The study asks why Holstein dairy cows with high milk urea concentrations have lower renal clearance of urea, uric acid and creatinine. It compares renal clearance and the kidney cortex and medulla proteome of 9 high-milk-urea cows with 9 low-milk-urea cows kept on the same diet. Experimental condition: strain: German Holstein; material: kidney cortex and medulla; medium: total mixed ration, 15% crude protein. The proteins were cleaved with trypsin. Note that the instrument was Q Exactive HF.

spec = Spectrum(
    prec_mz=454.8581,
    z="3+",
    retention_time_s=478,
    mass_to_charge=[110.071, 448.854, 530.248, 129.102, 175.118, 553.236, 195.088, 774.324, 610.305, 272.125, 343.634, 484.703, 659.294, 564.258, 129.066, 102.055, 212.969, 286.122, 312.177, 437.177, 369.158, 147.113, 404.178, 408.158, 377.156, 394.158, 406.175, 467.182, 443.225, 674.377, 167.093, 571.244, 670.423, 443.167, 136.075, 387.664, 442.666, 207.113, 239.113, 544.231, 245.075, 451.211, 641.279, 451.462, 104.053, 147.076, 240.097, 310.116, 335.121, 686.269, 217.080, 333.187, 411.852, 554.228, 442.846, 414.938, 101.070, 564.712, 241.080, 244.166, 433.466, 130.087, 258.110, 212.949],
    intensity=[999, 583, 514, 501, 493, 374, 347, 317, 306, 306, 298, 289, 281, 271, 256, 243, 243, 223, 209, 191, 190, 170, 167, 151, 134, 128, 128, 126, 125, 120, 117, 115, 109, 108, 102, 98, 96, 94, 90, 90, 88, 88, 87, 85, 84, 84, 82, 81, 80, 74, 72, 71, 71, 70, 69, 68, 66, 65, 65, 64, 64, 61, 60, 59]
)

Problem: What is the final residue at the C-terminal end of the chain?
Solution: R = arginine.

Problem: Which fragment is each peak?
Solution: 101.070 = Q immonium, 102.055 = a(1), 104.053 = M immonium, 110.071 = H immonium, 167.093 = internal HG-CO, 175.118 = y(1), 195.088 = internal HG, 217.080 = internal ES, 240.097 = b(2)-H2O, 241.080 = b(2)-NH3, 245.075 = internal DE, 258.110 = b(2), 286.122 = b(5)-H2O²⁺, 310.116 = internal GHD, 312.177 = y(2), 343.634 = b(6)-H2O²⁺, 369.158 = y(9)³⁺, 377.156 = b(3)-H2O, 387.664 = y(6)²⁺, 408.158 = b(7)-H2O²⁺, 443.225 = y(3), 448.854 = parent-H2O³⁺, 484.703 = y(8)²⁺, 530.248 = y(4), 544.231 = y(9)-H2O²⁺, 553.236 = y(9)²⁺, 571.244 = b(5)-H2O, 641.279 = y(5)-H2O, 659.294 = y(5), 686.269 = b(6)-H2O, 774.324 = y(6)

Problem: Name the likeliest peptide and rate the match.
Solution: EQHGHDESMHR (prob. 99%)